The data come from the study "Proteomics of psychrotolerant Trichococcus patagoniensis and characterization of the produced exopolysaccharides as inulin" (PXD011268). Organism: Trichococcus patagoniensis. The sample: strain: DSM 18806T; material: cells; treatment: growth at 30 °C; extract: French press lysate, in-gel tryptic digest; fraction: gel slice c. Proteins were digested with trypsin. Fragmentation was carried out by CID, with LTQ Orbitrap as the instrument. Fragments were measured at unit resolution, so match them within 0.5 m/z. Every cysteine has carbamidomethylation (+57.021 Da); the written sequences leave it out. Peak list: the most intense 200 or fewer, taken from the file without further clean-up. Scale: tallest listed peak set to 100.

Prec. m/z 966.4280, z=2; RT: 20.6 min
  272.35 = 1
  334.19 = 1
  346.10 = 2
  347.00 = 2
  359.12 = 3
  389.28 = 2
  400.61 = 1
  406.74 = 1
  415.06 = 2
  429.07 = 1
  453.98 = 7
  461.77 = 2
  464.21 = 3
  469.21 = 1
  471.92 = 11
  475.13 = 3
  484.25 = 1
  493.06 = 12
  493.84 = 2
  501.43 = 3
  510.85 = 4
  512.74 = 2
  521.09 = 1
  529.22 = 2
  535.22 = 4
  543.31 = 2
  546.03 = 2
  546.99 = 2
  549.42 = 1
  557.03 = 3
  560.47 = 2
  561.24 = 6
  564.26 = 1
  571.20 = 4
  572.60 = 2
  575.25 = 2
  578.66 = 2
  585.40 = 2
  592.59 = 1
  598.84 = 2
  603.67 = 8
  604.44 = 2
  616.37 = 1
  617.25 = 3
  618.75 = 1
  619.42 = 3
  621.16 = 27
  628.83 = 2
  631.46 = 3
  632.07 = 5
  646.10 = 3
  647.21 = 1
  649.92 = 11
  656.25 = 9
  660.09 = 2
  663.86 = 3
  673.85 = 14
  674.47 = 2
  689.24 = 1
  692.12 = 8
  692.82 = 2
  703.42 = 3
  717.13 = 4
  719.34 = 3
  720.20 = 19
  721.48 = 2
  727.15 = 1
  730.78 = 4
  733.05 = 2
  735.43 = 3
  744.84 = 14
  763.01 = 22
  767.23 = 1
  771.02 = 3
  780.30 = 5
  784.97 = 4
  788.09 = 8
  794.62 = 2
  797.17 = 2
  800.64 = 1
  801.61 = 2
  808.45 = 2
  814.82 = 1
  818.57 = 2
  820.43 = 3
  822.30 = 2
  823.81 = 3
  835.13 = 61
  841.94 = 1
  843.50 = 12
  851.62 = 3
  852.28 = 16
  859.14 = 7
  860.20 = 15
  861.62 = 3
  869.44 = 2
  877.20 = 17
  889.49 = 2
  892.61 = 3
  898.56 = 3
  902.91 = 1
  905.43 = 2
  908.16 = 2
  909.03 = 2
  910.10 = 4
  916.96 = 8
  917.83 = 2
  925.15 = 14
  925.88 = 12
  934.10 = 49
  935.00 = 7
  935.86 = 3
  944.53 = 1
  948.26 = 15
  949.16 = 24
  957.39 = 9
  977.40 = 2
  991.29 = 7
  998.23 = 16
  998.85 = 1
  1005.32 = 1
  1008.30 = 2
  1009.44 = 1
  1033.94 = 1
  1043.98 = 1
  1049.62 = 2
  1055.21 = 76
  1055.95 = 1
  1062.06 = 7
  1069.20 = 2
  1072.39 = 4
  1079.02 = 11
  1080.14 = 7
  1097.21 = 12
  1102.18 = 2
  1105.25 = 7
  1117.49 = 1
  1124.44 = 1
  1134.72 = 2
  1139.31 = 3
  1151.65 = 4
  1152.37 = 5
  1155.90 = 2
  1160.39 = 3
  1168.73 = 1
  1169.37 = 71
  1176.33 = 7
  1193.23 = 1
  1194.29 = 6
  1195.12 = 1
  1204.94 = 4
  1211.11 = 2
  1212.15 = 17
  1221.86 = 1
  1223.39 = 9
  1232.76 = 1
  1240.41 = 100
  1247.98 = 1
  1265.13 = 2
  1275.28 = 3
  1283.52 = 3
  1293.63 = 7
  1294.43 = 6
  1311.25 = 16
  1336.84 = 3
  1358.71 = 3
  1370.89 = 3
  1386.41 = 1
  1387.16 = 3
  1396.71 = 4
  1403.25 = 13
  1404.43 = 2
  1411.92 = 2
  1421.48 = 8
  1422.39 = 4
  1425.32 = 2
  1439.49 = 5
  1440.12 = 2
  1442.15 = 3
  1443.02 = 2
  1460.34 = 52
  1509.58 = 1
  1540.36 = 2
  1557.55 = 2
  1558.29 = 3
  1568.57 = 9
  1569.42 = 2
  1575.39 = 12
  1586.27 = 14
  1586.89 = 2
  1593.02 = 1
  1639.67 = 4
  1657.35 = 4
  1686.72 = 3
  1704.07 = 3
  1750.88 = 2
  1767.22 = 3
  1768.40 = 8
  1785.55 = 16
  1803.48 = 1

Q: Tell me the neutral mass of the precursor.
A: Computed: 1930.841 Da. Method: (m/z − 1.00728) × 2.

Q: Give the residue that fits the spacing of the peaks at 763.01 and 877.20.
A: The spacing of 114.19 matches asparagine (N), whose residue mass is 114.04.

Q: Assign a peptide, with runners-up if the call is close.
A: IDGADGYANGYDVQM[Oxidation]AQK [99%]

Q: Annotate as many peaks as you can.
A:
- 346.10: y3
- 453.98: b5-H2O
- 471.92: b5
- 493.06: y4
- 510.85: b6-H2O
- 621.16: y5
- 673.85: b7-H2O
- 692.12: b7
- 720.20: y6
- 763.01: b8
- 835.13: y7
- 852.28: y16²⁺
- 859.14: b9-H2O
- 860.20: b9-NH3
- 877.20: b9
- 934.10: b10
- 935.00: b10 M+1
- 957.39: precursor-H2O²⁺
- 998.23: y8
- 1055.21: y9
- 1079.02: b11-H2O
- 1097.21: b11
- 1169.37: y10
- 1194.29: b12-H2O
- 1212.15: b12
- 1223.39: y11-NH3
- 1240.41: y11
- 1311.25: b13
- 1403.25: y12
- 1404.43: y12 M+1
- 1421.48: b14-H2O
- 1439.49: b14
- 1460.34: y13
- 1568.57: b15-H2O
- 1575.39: y14
- 1586.27: b15
- 1657.35: b16
- 1768.40: b17-NH3
- 1785.55: b17

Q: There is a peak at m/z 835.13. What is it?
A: Peak at m/z 835.13, assigned y7: the last 7 residues (DVQMAQK), charge 1+.

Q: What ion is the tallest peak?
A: Peak at m/z 1240.41, assigned y11: the last 11 residues (ANGYDVQMAQK), charge 1+.

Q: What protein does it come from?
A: Amino acid ABC transporter substrate-binding protein (PAAT family) (C8U37_101212, A0A2T5IRC8), residues 67 to 84.